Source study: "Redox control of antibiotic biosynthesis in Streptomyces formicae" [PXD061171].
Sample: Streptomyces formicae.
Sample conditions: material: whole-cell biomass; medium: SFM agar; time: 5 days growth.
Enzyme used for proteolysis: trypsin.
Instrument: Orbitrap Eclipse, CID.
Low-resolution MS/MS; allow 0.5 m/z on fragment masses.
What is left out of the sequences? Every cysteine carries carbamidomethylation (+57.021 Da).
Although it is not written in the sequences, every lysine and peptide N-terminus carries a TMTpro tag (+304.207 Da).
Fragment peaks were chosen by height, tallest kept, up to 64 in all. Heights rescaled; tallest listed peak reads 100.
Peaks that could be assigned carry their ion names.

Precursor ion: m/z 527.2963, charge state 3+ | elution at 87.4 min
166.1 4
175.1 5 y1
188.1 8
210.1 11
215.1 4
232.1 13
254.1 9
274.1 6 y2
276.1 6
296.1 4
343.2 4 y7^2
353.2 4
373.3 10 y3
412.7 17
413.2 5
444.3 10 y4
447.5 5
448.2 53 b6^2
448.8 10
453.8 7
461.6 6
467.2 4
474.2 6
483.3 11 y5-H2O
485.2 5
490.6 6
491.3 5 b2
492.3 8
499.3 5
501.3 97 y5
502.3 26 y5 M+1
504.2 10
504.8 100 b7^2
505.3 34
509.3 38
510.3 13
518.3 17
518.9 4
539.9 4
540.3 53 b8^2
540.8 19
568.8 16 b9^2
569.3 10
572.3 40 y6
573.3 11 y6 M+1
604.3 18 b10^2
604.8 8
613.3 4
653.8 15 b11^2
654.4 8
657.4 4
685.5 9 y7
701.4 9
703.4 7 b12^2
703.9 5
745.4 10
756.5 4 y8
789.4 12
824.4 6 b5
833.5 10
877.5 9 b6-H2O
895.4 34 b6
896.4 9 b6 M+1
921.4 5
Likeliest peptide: ADDFAAIAGAVVR (0.99)
Mods: only the fixed ones
Elemental formula: C64[13C]7H115N17[15N]2O21
Calculated mass: 1578.8690 Da
Precursor mass error: -1.2 ppm
Share of listed intensity explained: 60%
Bond coverage: 9 of 12
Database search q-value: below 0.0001
Observed mass: 1578.867 Da